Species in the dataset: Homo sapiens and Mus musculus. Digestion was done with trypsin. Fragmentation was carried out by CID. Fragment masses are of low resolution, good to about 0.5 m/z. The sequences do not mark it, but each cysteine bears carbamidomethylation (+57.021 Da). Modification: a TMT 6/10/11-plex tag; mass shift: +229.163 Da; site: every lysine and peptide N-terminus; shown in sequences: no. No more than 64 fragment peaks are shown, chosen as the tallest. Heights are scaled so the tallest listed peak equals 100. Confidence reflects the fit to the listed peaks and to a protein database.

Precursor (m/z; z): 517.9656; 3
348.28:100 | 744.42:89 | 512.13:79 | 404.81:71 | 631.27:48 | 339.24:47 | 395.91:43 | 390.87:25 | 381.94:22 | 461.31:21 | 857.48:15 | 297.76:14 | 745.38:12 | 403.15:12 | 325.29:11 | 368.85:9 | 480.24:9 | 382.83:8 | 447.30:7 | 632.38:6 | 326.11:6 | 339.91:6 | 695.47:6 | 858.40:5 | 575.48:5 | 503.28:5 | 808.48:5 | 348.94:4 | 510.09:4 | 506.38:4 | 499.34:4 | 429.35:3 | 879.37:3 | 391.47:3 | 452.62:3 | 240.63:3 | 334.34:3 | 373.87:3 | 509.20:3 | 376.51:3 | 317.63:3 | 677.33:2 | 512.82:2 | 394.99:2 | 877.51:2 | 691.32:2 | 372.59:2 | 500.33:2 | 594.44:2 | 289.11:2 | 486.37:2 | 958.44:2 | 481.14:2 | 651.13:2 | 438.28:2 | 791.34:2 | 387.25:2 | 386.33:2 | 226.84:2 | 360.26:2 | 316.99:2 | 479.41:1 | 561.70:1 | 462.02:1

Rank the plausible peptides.
LHNTIIDINNR
Confidence: confident, 99%

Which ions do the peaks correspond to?
240.63: b2^2 | 297.76: b3^2 | 348.28: b4^2 | 372.59: y6^2 | 395.91: b5-18^2 | 403.15: y3 | 404.81: b5^2 | 429.35: y7^2 | 461.31: b6^2 | 480.24: b2 | 481.14: b2 13C | 512.13: p-18^3 | 575.48: b8^2 | 594.44: b3 | 631.27: y5 | 677.33: b4-18 | 695.47: b4 | 744.42: y6 | 745.38: y6 13C | 808.48: b5 | 857.48: y7 | 858.40: y7 13C

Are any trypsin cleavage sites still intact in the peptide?
None were missed.

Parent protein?
Structural maintenance of chromosomes protein 4 (Smc4, Q8CG47, Mus musculus), residues 885 to 895.

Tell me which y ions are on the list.
y3, y5, y6 and y7.